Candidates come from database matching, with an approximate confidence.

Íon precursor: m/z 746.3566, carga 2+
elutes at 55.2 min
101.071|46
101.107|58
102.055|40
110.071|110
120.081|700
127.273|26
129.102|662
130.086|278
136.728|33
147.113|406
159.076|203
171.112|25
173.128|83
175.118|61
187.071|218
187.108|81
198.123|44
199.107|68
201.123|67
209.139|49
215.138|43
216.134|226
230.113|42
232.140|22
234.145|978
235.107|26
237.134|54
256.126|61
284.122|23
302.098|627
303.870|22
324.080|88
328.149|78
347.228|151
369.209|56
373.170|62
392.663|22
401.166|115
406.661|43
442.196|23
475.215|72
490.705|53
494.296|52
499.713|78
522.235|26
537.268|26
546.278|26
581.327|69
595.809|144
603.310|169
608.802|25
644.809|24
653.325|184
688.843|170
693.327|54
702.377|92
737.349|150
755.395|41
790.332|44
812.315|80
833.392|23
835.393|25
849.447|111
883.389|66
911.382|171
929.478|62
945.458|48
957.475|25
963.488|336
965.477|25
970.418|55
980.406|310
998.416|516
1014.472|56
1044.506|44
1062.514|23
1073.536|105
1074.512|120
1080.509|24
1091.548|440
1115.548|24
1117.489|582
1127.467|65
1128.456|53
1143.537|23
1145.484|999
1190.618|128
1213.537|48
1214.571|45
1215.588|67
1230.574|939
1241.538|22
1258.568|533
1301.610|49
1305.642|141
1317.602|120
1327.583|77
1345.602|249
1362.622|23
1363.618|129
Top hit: no reliable match
Precursor neutral mass: 1490.699 Da

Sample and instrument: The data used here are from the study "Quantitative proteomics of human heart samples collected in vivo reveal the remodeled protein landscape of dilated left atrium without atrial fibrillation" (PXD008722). This one is from Homo sapiens. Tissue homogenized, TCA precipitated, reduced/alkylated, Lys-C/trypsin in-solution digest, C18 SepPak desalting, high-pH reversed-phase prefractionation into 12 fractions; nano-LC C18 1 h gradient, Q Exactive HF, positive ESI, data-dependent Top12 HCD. Experimental condition: material: right atrium biopsy; clinical group: mitral valve regurgitation; fraction: 2. Proteins were proteolysed with trypsin. The experiment used HCD for fragmentation.